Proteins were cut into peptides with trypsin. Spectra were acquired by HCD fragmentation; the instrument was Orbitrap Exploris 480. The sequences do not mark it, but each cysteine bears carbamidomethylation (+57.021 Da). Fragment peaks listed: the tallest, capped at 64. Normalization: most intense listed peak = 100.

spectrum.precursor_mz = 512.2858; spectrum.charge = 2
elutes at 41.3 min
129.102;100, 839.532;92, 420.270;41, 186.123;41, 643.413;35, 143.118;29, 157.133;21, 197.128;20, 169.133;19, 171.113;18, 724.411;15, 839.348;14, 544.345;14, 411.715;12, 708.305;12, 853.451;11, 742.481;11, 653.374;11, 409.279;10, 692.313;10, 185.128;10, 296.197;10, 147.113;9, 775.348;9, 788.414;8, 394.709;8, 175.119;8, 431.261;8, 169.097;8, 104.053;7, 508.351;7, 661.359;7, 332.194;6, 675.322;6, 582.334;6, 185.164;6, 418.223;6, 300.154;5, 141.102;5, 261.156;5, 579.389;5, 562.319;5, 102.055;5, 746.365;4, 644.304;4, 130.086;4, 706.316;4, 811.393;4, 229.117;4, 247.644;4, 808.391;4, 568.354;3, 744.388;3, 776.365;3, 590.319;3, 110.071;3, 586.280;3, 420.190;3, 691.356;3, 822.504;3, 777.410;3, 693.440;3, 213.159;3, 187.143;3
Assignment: GLEAAANHIK
ID confidence: 99%
Modified residues: none; Formula: C44H74N14O14; Monoisotopic mass: 1022.5509 Da; Intensity explained: 30%; Cleavages seen: 5 of 9; Residues whose order the peaks leave open: G1-L2, A6-I9
Assigned peaks: 129.102 = y1-H2O | 143.118 = a2 | 171.113 = b2 | 724.411 = y7 | 853.451 = y8 | 653.374 = y6 | 147.113 = y1 | 582.334 = y5 | 418.223 = y8-H2O 2+ | 300.154 = b3 | 102.055 = Imm-E | 746.365 = b8-H2O | 130.086 = y1-NH3 | 110.071 = Imm-H
Likely also present: GKPVVLVANK/2 at m/z 512.83, with 186.123 = b2 | 261.156 = y2 | 332.194 = y3 | 431.261 = y4 | 544.345 = y5 | 643.413 = y6 | 742.481 = y7 | 839.532 = y8